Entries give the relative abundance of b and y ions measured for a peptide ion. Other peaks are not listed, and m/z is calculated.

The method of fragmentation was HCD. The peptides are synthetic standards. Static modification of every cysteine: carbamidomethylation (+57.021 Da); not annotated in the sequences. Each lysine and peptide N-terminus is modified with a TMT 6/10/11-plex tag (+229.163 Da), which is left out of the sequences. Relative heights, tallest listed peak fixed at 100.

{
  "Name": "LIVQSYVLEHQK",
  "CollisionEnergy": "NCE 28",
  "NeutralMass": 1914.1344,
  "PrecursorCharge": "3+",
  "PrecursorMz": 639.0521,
  "mass": [321.200, 376.276, 442.264, 504.334, 641.393, 706.411, 770.436, 933.561, 1032.629],
  "y": [100, 67, 33, 100, 67, 33, 67, 33, 33],
  "label": ["y3^2+", "y1", "y5^2+", "y2", "y3", "b10^2+", "y4", "b6", "b7"]
}

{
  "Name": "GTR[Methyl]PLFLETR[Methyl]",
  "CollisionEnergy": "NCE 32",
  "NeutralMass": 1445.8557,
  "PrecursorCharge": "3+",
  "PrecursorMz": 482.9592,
  "mass": [189.135, 279.682, 290.182, 340.192, 384.750, 388.239, 419.225, 445.261, 458.284, 514.826, 530.319, 532.309, 579.348, 629.871, 679.377, 792.461, 889.514],
  "y": [20, 24, 88, 1, 2, 4, 9, 6, 10, 14, 1, 16, 100, 15, 23, 8, 14],
  "label": ["y1", "b3^2+", "y2", "y5^2+", "b5^2+", "b2", "y3", "y7^2+", "b6^2+", "b7^2+", "y8^2+", "y4", "b8^2+", "b9^2+", "y5", "y6", "y7"]
}

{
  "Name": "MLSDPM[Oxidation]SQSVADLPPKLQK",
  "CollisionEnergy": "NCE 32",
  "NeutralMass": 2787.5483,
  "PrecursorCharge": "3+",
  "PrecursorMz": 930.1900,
  "mass": [361.211, 376.276, 474.295, 487.842, 504.334, 536.368, 561.327, 584.895, 617.418, 641.437, 676.354, 698.950, 734.469, 773.406, 784.003, 827.519, 891.548, 920.442, 935.064, 1007.474, 1057.108, 1071.729, 1135.532, 1168.782, 1281.866, 1396.893, 1467.930, 1507.697, 1620.781],
  "y": [9, 12, 6, 1, 3, 5, 5, 100, 4, 52, 64, 5, 6, 2, 2, 4, 2, 8, 3, 3, 10, 11, 3, 41, 4, 2, 2, 3, 2],
  "label": ["b1", "y1", "b2", "y4^2+", "y2", "y5^2+", "b3", "y6^2+", "y3", "y7^2+", "b4", "y8^2+", "y9^2+", "b5", "y10^2+", "y11^2+", "y12^2+", "b6", "y13^2+", "b7", "y15^2+", "y5", "b8", "y6", "y7", "y8", "y9", "b12", "b13"]
}

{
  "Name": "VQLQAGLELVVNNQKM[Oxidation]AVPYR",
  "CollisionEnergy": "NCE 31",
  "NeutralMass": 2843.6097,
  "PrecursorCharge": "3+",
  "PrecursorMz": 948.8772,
  "mass": [175.119, 329.239, 435.235, 457.297, 534.303, 555.321, 570.381, 605.341, 619.350, 676.371, 698.440, 733.393, 752.376, 769.477, 782.927, 826.498, 832.461, 889.003, 939.582, 953.525, 1038.577, 1047.128, 1068.625, 1074.096, 1109.634, 1120.646, 1138.125, 1156.164, 1181.709, 1194.667, 1205.698, 1258.696, 1280.778, 1335.756, 1351.735, 1379.846, 1465.778, 1493.889, 1564.847],
  "y": [34, 55, 100, 43, 16, 6, 22, 11, 4, 11, 34, 11, 6, 31, 9, 28, 11, 13, 22, 5, 21, 23, 47, 27, 6, 10, 23, 21, 27, 18, 83, 51, 17, 17, 7, 11, 19, 5, 11],
  "label": ["y1", "b1", "y3", "b2", "y4", "y7^2+", "b3", "y5", "y8^2+", "y9^2+", "b4", "y10^2+", "y6", "b5", "y11^2+", "b6", "y12^2+", "y13^2+", "b7", "y14^2+", "y16^2+", "b15^2+", "b8", "y17^2+", "y7", "b16^2+", "y18^2+", "b17^2+", "b9", "y19^2+", "b18^2+", "y20^2+", "b10", "b20^2+", "y9", "b11", "y10", "b12", "y11"]
}

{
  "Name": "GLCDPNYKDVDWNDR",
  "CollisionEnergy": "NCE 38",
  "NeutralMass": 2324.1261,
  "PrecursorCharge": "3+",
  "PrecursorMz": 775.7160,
  "mass": [175.119, 287.192, 290.146, 400.276, 404.189, 560.306, 590.268, 638.828, 675.333, 703.879, 705.295, 720.359, 761.392, 777.381, 804.363, 810.926, 825.907, 868.440, 886.429, 919.390, 1049.492, 1076.015, 1276.648],
  "y": [49, 15, 4, 11, 4, 9, 68, 2, 100, 4, 4, 4, 19, 2, 18, 2, 54, 18, 5, 6, 2, 3, 1],
  "label": ["y1", "b1", "y2", "b2", "y3", "b3", "y4", "y8^2+", "b4", "b8^2+", "y5", "y9^2+", "b9^2+", "y10^2+", "y6", "b10^2+", "y11^2+", "b11^2+", "b6", "y7", "b7", "b14^2+", "y8"]
}

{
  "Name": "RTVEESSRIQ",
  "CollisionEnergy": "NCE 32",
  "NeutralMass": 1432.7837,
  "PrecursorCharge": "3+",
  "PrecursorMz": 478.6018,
  "mass": [147.076, 193.639, 244.163, 293.697, 295.666, 358.219, 416.262, 422.740, 466.256, 503.294, 509.772, 590.326, 719.368, 848.411, 947.479, 1018.537, 1048.527],
  "y": [6, 7, 7, 6, 4, 23, 23, 32, 31, 34, 100, 86, 56, 31, 20, 31, 8],
  "label": ["y1", "b1^2+", "b2^2+", "b3^2+", "y5^2+", "b4^2+", "y3", "b5^2+", "b6^2+", "y4", "b7^2+", "y5", "y6", "y7", "y8", "b7", "y9"]
}

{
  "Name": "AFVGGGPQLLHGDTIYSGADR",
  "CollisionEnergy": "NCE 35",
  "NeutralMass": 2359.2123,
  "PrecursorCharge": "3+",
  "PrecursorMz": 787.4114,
  "mass": [175.119, 301.207, 418.204, 448.276, 505.237, 547.344, 596.273, 604.366, 653.877, 661.387, 668.300, 682.388, 718.409, 739.901, 781.384, 790.425, 878.934, 882.432, 907.445, 928.499, 943.520, 997.458, 1054.480, 1169.688, 1191.539, 1304.623],
  "y": [32, 18, 5, 14, 8, 20, 23, 14, 3, 26, 14, 3, 100, 4, 13, 3, 2, 35, 1, 2, 55, 14, 73, 21, 52, 17],
  "label": ["y1", "b1", "y4", "b2", "y5", "b3", "y11^2+", "b4", "b11^2+", "b5", "y6", "b12^2+", "b6", "b13^2+", "y7", "b14^2+", "y17^2+", "y8", "y18^2+", "b16^2+", "b8", "y9", "y10", "b10", "y11", "y12"]
}

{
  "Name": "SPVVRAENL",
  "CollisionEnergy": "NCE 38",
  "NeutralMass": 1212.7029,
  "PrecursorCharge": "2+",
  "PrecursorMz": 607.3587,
  "mass": [132.102, 246.145, 317.202, 384.750, 420.269, 449.261, 484.790, 513.323, 541.811, 602.326, 612.392, 701.394, 800.462, 897.515, 968.573],
  "y": [4, 15, 100, 33, 6, 3, 51, 57, 33, 4, 35, 6, 4, 69, 2],
  "label": ["y1", "y2", "b1", "b5^2+", "b6^2+", "y8^2+", "b7^2+", "b3", "b8^2+", "y5", "b4", "y6", "y7", "y8", "b7"]
}

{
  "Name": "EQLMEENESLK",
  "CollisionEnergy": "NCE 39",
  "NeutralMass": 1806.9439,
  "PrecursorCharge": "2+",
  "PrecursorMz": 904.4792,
  "mass": [359.213, 376.276, 487.271, 489.360, 576.392, 600.355, 705.434, 731.396, 819.477, 860.439, 948.520, 989.481, 1077.562, 1103.524, 1208.603, 1232.567, 1319.599, 1432.683],
  "y": [77, 40, 100, 14, 18, 52, 6, 28, 7, 21, 4, 13, 3, 10, 5, 4, 3, 2],
  "label": ["b1", "y1", "b2", "y2", "y3", "b3", "y4", "b4", "y5", "b5", "y6", "b6", "y7", "b7", "y8", "b8", "b9", "b10"]
}

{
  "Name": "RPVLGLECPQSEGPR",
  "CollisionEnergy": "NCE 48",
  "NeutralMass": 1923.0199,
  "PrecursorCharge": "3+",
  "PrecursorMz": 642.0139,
  "mass": [175.119, 193.639, 242.166, 272.172, 291.700, 329.193, 348.242, 376.753, 385.693, 386.271, 433.295, 458.236, 483.324, 497.816, 545.268, 577.831, 582.393, 673.326, 690.387, 695.477, 752.498, 770.379, 865.582, 930.410, 994.625, 1059.452, 1172.536, 1229.558],
  "y": [51, 7, 3, 16, 11, 100, 9, 61, 3, 40, 26, 12, 5, 41, 32, 14, 7, 19, 2, 5, 23, 41, 7, 10, 9, 5, 2, 3],
  "label": ["y1", "b1^2+", "b2^2+", "y2", "b3^2+", "y3", "b4^2+", "b5^2+", "y7^2+", "b1", "b6^2+", "y4", "b2", "b7^2+", "y5", "b8^2+", "b3", "y6", "b10^2+", "b4", "b5", "y7", "b6", "y8", "b7", "y9", "y10", "y11"]
}

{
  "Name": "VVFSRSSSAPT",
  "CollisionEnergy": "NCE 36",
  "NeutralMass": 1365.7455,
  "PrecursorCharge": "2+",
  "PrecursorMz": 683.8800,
  "mass": [217.118, 288.155, 329.239, 409.758, 428.307, 453.274, 496.790, 540.306, 575.375, 575.825, 624.351, 705.353, 792.385, 818.509, 939.453, 1038.521, 1079.605, 1150.642],
  "y": [100, 6, 51, 13, 32, 4, 4, 22, 14, 29, 15, 2, 7, 1, 14, 31, 4, 16],
  "label": ["y2", "y3", "b1", "b5^2+", "b2", "b6^2+", "b7^2+", "b8^2+", "b3", "b9^2+", "b10^2+", "y7", "y8", "b5", "y9", "y10", "b8", "b9"]
}

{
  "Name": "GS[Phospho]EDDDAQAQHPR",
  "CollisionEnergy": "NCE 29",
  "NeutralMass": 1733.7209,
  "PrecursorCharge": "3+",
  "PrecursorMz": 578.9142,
  "mass": [175.119, 272.172, 368.696, 404.215, 409.231, 461.728, 519.242, 537.289, 608.326, 698.260, 732.286, 736.385, 928.313, 999.351, 1326.505],
  "y": [40, 80, 21, 32, 32, 20, 16, 45, 100, 20, 24, 60, 64, 31, 17],
  "label": ["y1", "y2", "y6^2+", "y7^2+", "y3", "y8^2+", "y9^2+", "y4", "y5", "b4", "b11^2+", "y6", "b6", "b7", "b10"]
}

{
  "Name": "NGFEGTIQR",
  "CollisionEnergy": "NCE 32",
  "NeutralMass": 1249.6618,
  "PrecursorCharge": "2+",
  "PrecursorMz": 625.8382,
  "mass": [175.119, 303.178, 344.213, 401.235, 416.262, 517.309, 548.303, 574.331, 677.346, 703.373, 734.367, 835.415, 850.442, 907.463, 948.499, 1076.557],
  "y": [81, 9, 35, 16, 5, 4, 32, 69, 64, 15, 34, 100, 12, 46, 51, 51],
  "label": ["y1", "y2", "b1", "b2", "y3", "y4", "b3", "y5", "b4", "y6", "b5", "b6", "y7", "y8", "b7", "b8"]
}